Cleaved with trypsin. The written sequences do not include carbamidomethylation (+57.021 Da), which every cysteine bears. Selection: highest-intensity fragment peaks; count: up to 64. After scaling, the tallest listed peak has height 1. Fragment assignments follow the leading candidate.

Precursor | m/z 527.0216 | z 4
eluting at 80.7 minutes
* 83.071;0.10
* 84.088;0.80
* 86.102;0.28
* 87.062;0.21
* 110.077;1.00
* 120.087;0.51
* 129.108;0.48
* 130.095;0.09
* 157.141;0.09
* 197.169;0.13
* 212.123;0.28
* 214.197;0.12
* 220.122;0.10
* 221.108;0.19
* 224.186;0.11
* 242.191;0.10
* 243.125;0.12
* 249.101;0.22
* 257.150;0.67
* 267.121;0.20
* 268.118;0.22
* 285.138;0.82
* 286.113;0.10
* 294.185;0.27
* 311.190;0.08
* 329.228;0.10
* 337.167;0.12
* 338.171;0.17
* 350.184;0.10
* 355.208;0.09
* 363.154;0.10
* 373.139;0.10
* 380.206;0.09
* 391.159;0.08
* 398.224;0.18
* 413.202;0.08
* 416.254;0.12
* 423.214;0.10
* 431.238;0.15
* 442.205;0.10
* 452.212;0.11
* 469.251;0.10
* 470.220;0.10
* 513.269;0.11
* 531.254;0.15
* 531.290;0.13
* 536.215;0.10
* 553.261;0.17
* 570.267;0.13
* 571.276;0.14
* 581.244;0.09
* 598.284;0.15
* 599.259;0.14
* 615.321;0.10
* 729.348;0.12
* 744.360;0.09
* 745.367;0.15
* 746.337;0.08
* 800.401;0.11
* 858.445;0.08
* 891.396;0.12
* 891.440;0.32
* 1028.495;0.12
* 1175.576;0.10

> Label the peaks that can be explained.
294.185 y2 +FK, 431.238 y3 +H, 337.167 y5++ +NQ, 744.360 y6 +A, 891.440 y7 +F, 1028.495 y8 +H, 1175.576 y9 +F, 242.191 b2 +KI, 329.228 b3 +S, 416.254 b4 +S, 531.290 b5 +D, 398.224 b4-H2O, 513.269 b5-H2O, 615.321 b6-NH3, 729.348 b7-NH3, 800.401 b8-NH3, 214.197 a2

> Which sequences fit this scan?
KISSDTNALFHFANQHFK
Match confidence: 99%

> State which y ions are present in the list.
y2, y3, y5, y6, y7, y8 and y9.

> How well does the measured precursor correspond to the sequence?
The theoretical m/z is 527.0195, which gives an error of +3.9 ppm.

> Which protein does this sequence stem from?
6-phosphogluconolactonase (pgl, A0A4Y4WS01, Helicobacter pylori), residues 106 to 123.